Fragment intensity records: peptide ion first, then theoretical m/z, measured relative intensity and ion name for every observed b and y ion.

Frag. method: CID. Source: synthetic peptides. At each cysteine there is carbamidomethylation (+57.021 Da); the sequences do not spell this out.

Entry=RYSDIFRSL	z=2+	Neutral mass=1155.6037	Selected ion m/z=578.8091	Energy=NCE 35
{219.134, 1%} = y2 / {320.172, 1%} = b2 / {375.235, 1%} = y3 / {391.695, 1%} = b6++ / {407.204, 1%} = b3 /
{419.227, 1%} = y7++ / {469.746, 17%} = b7++ / {500.759, 1%} = y8++ / {513.262, 13%} = b8++ / {522.231, 100%} = b4 /
{522.303, 100%} = y4 / {635.315, 52%} = b5 / {635.388, 52%} = y5 / {750.414, 1%} = y6 / {782.383, 6%} = b6 /
{837.446, 4%} = y7 / {938.484, 1%} = b7 / {1000.510, 6%} = y8 / {1025.516, 1%} = b8
//

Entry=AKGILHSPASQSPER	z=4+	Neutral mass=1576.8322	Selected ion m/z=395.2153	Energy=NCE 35
{129.084, 21%} = b3++ / {175.119, 11%} = y1 / {200.139, 7%} = b2 / {201.111, 38%} = y3++ / {207.467, 2%} = b6+++ /
{236.478, 2%} = b7+++ / {242.168, 2%} = b5++ / {244.627, 18%} = y4++ / {257.161, 3%} = b3 / {268.829, 2%} = b8+++ /
{292.508, 3%} = b9+++ / {304.162, 10%} = y2 / {308.656, 8%} = y5++ / {310.698, 22%} = b6++ / {321.519, 11%} = b10+++ /
{352.172, 16%} = y6++ / {354.214, 31%} = b7++ / {364.205, 39%} = b11+++ / {365.844, 8%} = y10+++ / {370.245, 9%} = b4 /
{387.691, 79%} = y7++ / {401.214, 100%} = y3 / {425.567, 4%} = b13+++ / {436.217, 7%} = y8++ / {438.259, 36%} = b9++ /
{441.233, 5%} = y12+++ / {460.241, 11%} = y13+++ / {468.581, 10%} = b14+++ / {479.733, 15%} = y9++ / {481.775, 35%} = b10++ /
{483.329, 22%} = b5 / {488.246, 77%} = y4 / {545.804, 95%} = b11++ / {548.263, 6%} = y10++ / {589.320, 35%} = b12++ /
{616.305, 6%} = y5 / {620.388, 4%} = b6 / {661.347, 4%} = y12++ / {702.367, 1%} = b14++ / {703.337, 1%} = y6 /
{707.420, 1%} = b7 / {774.374, 1%} = y7 / {804.473, 1%} = b8 / {871.427, 1%} = y8 / {875.510, 1%} = b9 /
{958.459, 1%} = y9 / {1090.600, 1%} = b11
//

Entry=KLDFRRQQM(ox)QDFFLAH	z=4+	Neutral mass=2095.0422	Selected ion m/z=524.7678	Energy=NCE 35
{156.077, 11%} = y1 / {179.110, 1%} = b3++ / {220.799, 1%} = b5+++ / {227.114, 5%} = y2 / {242.186, 1%} = b2 /
{244.137, 2%} = y4++ / {272.833, 1%} = b6+++ / {315.519, 1%} = b7+++ / {317.671, 1%} = y5++ / {340.198, 30%} = y3 /
{357.213, 38%} = b3 / {358.205, 8%} = b8+++ / {375.184, 1%} = y6++ / {407.217, 1%} = b9+++ / {439.214, 1%} = y7++ /
{449.903, 2%} = b10+++ / {472.775, 11%} = b7++ / {479.563, 2%} = y11+++ / {487.266, 18%} = y4 / {488.246, 12%} = b11+++ /
{531.597, 5%} = y12+++ / {536.804, 1%} = b8++ / {537.268, 3%} = b12+++ / {576.761, 1%} = y9++ / {580.619, 100%} = y13+++ /
{586.291, 9%} = b13+++ / {610.322, 2%} = b9++ / {618.962, 26%} = y14+++ / {623.986, 13%} = b14+++ / {634.335, 10%} = y5 /
{640.790, 1%} = y10++ / {647.665, 20%} = b15+++ / {656.656, 70%} = y15+++ / {660.383, 4%} = b5 / {674.351, 2%} = b10++ /
{718.841, 1%} = y11++ / {731.865, 2%} = b11++ / {749.362, 3%} = y6 / {796.891, 13%} = y12++ / {805.399, 4%} = b12++ /
{816.484, 1%} = b6 / {870.425, 24%} = y13++ / {877.420, 1%} = y7 / {878.933, 13%} = b13++ / {927.939, 5%} = y14++ /
{935.475, 10%} = b14++ / {1024.456, 1%} = y8 / {1072.601, 1%} = b8
//

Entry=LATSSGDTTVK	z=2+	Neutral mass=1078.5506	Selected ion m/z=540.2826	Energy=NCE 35
{185.128, 21%} = b2 / {246.181, 4%} = y2 / {282.155, 1%} = y5++ / {286.176, 14%} = b3 / {310.666, 1%} = y6++ /
{347.229, 5%} = y3 / {354.182, 1%} = y7++ / {373.208, 4%} = b4 / {448.222, 64%} = y9++ / {448.277, 64%} = y4 /
{460.240, 21%} = b5 / {483.741, 6%} = y10++ / {517.262, 3%} = b6 / {563.304, 8%} = y5 / {620.325, 45%} = y6 /
{632.289, 4%} = b7 / {707.357, 37%} = y7 / {733.336, 4%} = b8 / {794.389, 40%} = y8 / {834.384, 3%} = b9 /
{895.437, 100%} = y9 / {933.452, 10%} = b10 / {966.474, 5%} = y10
//

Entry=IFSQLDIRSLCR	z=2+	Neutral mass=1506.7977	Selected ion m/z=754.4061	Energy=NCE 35
{261.160, 9%} = b2 / {335.150, 8%} = y2 / {348.192, 6%} = b3 / {402.729, 93%} = y6++ / {448.234, 7%} = y3 /
{460.243, 8%} = y7++ / {476.250, 9%} = b4 / {487.277, 5%} = b8++ / {516.785, 4%} = y8++ / {535.266, 33%} = y4 /
{580.814, 11%} = y9++ / {587.335, 3%} = b10++ / {589.334, 86%} = b5 / {624.330, 25%} = y10++ / {667.350, 9%} = b11++ /
{691.367, 13%} = y5 / {697.864, 17%} = y11++ / {704.361, 40%} = b6 / {804.451, 100%} = y6 / {817.445, 6%} = b7 /
{919.478, 10%} = y7 / {973.547, 13%} = b8 / {1032.562, 4%} = y8 / {1060.579, 2%} = b9 / {1160.620, 3%} = y9 /
{1173.663, 10%} = b10 / {1247.652, 3%} = y10 / {1333.693, 19%} = b11 / {1394.721, 1%} = y11
//

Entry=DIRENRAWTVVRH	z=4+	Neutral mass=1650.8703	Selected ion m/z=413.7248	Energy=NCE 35
{137.754, 1%} = y3+++ / {156.077, 14%} = y1 / {156.593, 14%} = y2++ / {193.113, 1%} = b3++ / {204.459, 1%} = y5+++ /
{229.118, 1%} = b2 / {257.635, 4%} = b4++ / {266.485, 1%} = y6+++ / {290.164, 1%} = y7+++ / {306.185, 3%} = y5++ /
{312.178, 19%} = y2 / {314.656, 1%} = b5++ / {342.198, 4%} = y8+++ / {385.219, 100%} = b3 / {392.707, 6%} = b6++ /
{399.224, 11%} = y6++ / {411.246, 1%} = y3 / {414.551, 1%} = b10+++ / {423.227, 1%} = y10+++ / {428.225, 7%} = b7++ /
{475.260, 7%} = y11+++ / {499.608, 31%} = b12+++ / {510.315, 21%} = y4 / {512.794, 2%} = y8++ / {569.815, 1%} = y9++ /
{571.789, 67%} = b9++ / {611.362, 5%} = y5 / {621.323, 17%} = b10++ / {628.305, 1%} = b5 / {634.336, 1%} = y10++ /
{670.857, 2%} = b11++ / {712.387, 1%} = y11++ / {784.406, 1%} = b6 / {797.442, 1%} = y6 / {855.443, 1%} = b7 /
{868.479, 1%} = y7
//

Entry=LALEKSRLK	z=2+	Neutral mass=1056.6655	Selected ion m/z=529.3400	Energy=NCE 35
{185.128, 19%} = b2 / {252.169, 1%} = y4++ / {260.197, 4%} = y2 / {278.179, 1%} = b5++ / {298.213, 9%} = b3 /
{316.216, 7%} = y5++ / {380.737, 8%} = y6++ / {399.745, 18%} = b7++ / {416.298, 8%} = y3 / {427.255, 17%} = b4 /
{437.279, 100%} = y7++ / {456.287, 19%} = b8++ / {472.798, 47%} = y8++ / {503.330, 56%} = y4 / {555.350, 2%} = b5 /
{631.425, 55%} = y5 / {642.382, 5%} = b6 / {760.468, 34%} = y6 / {798.483, 11%} = b7 / {873.552, 17%} = y7 /
{911.567, 16%} = b8 / {944.589, 1%} = y8
//

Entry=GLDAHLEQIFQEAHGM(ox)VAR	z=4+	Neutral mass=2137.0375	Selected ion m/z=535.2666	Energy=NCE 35
{171.113, 6%} = b2 / {175.119, 1%} = y1 / {229.452, 1%} = y6+++ / {246.156, 1%} = y2 / {253.131, 1%} = y7+++ /
{275.144, 1%} = y5++ / {286.140, 2%} = b3 / {296.145, 1%} = y8+++ / {304.164, 1%} = b6++ / {338.831, 1%} = y9+++ /
{343.674, 2%} = y6++ / {345.224, 1%} = y3 / {357.177, 1%} = b4 / {368.685, 3%} = b7++ / {379.192, 11%} = y7++ /
{387.854, 33%} = y10+++ / {425.549, 13%} = y11+++ / {432.714, 27%} = b8++ / {443.714, 11%} = y8++ / {468.235, 8%} = y12+++ /
{489.256, 46%} = b9++ / {492.260, 3%} = y4 / {494.236, 2%} = b5 / {507.743, 100%} = y9++ / {530.595, 1%} = b14+++ /
{548.944, 4%} = y14+++ / {549.281, 9%} = y5 / {549.602, 9%} = b15+++ / {562.790, 20%} = b10++ / {581.277, 84%} = y10++ /
{594.630, 3%} = y15+++ / {598.614, 1%} = b16+++ / {607.320, 2%} = b6 / {618.309, 7%} = y16+++ / {626.820, 2%} = b11++ /
{631.637, 1%} = b17+++ / {637.819, 38%} = y11++ / {691.341, 5%} = b12++ / {694.346, 1%} = y18+++ / {701.848, 7%} = y12++ /
{726.859, 1%} = b13++ / {736.362, 6%} = b7 / {757.377, 1%} = y7 / {795.389, 1%} = b14++ / {822.912, 1%} = y14++ /
{823.900, 1%} = b15++ / {864.421, 23%} = b8 / {886.420, 1%} = y8 / {891.441, 1%} = y15++ / {897.417, 1%} = b16++ /
{977.505, 12%} = b9 / {982.470, 1%} = b18++ / {984.473, 1%} = y17++ / {1014.479, 1%} = y9 / {1124.573, 1%} = b10
//

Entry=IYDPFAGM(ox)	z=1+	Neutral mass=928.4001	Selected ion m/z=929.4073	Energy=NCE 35
{277.155, 1%} = b2 / {294.112, 3%} = y3 / {392.182, 1%} = b3 / {441.180, 4%} = y4 / {489.234, 1%} = b4 /
{538.233, 100%} = y5 / {636.303, 16%} = b5 / {653.260, 42%} = y6 / {707.340, 70%} = b6 / {764.361, 43%} = b7 /
{816.323, 2%} = y7
//